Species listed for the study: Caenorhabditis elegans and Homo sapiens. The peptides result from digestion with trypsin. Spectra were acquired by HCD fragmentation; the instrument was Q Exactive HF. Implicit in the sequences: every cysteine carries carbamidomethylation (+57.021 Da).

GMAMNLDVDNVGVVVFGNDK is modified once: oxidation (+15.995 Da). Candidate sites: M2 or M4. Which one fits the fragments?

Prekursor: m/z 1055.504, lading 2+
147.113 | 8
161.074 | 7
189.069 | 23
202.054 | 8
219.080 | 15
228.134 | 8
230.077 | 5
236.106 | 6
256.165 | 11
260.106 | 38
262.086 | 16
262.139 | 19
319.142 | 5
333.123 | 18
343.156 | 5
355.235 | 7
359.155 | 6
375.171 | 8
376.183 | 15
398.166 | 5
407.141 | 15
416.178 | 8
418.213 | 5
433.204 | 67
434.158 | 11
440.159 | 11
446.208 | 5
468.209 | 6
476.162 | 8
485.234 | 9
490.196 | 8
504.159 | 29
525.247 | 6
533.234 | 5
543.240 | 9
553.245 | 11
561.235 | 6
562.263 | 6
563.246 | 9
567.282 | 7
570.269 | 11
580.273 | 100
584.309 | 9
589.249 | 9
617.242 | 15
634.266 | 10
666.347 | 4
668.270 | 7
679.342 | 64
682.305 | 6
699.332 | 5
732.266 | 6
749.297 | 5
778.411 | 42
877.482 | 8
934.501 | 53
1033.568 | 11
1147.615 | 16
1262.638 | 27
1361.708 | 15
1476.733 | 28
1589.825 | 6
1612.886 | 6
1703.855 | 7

The observation of b2 at 189.069 and b3 at 260.106 is consistent with M4 and inconsistent with M2. Position of the modification: M4. Written out: GMAM[Oxidation]NLDVDNVGVVVFGNDK.

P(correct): 99%
Peak identities: y1 = 147.113; y2 = 262.139; y3 = 376.183; y4 = 433.204; y5 = 580.273; y6 = 679.342; y7 = 778.411; y8 = 877.482; y9 = 934.501; y10 = 1033.568; y11 = 1147.615; y12 = 1262.638; y13 = 1361.708; y14 = 1476.733; y15 = 1589.825; y16 = 1703.855; b2 = 189.069; b3 = 260.106; b4 = 407.141; b6 = 634.266; b7 = 749.297; y3-17 = 359.155; y4-17 = 416.178; y5-18 = 562.263; y5-17 = 563.246; b5-17 = 504.159; b6-64 = 570.269; b6-17 = 617.242; b7-17 = 732.266; a2 = 161.074; int(AM[Oxidation]) = 219.080; int(NL) = 228.134; int(DN) = 230.077; int(VGV) = 256.165; int(M[Oxidation]N) = 262.086; int(FGN) = 319.142; int(AM[Oxidation]N) = 333.123; int(VGVV) = 355.235; int(M[Oxidation]NL) = 375.171; int(AM[Oxidation]NL) = 446.208; int(M[Oxidation]NLD) = 490.196